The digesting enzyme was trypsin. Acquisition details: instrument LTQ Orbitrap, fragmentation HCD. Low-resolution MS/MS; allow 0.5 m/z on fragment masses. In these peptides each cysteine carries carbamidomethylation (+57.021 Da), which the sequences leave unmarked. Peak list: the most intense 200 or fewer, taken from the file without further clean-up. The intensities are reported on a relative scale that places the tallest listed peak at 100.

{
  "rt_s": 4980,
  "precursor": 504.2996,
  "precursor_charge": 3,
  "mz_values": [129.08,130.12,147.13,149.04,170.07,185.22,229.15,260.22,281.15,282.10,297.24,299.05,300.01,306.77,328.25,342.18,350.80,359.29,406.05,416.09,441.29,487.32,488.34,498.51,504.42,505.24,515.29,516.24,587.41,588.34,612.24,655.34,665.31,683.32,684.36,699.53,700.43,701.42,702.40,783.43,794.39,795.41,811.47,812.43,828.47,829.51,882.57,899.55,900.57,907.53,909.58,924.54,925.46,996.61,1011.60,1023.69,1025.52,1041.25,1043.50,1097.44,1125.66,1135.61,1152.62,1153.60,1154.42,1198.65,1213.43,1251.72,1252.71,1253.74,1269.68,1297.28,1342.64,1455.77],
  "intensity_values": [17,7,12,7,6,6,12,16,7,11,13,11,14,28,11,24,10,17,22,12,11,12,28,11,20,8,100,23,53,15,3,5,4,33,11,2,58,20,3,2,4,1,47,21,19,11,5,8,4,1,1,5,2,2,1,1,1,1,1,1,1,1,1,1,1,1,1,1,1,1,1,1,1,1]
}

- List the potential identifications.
  KISDAPAQIVEVLK (very strong, 99%)

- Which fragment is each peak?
  b5 515.29, y6 700.43, y5 587.41, b8 811.47, b7 or b13²⁺ 683.32, b6²⁺ 306.77, y4 488.34, b7²⁺ or y3-NH3 342.18, b5 isotope 516.24, b8²⁺ or y7-H2O²⁺ 406.05, b8 isotope 812.43, y6 isotope 701.42, y7 828.47, y3 359.29, y1-H2O 129.08, y2 260.22, y5 isotope 588.34, y1 147.13, a5 487.32, y8-H2O²⁺ 441.29, y7 isotope 829.51, p-H2O³⁺ 498.51, y6²⁺ 350.80, y8 899.55, y8-NH3 882.57, b9 924.54, b8-NH3 794.39, y8 isotope 900.57, b7-H2O 665.31, b6 612.24, b9 isotope 925.46, y9 996.61, b8-NH3 isotope 795.41, b12 1251.72, b10 1023.69, b11 1152.62, y12 1269.68

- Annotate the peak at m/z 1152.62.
  That's b11 at m/z 1152.62, in other words the first 11 residues (KISDAPAQIVE), charge 1+.

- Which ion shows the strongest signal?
  m/z 515.29 corresponds to b5, i.e. the first 5 residues (KISDA), charge 1+.

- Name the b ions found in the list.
  b5, b6, b8, b9, b10, b11 and b12.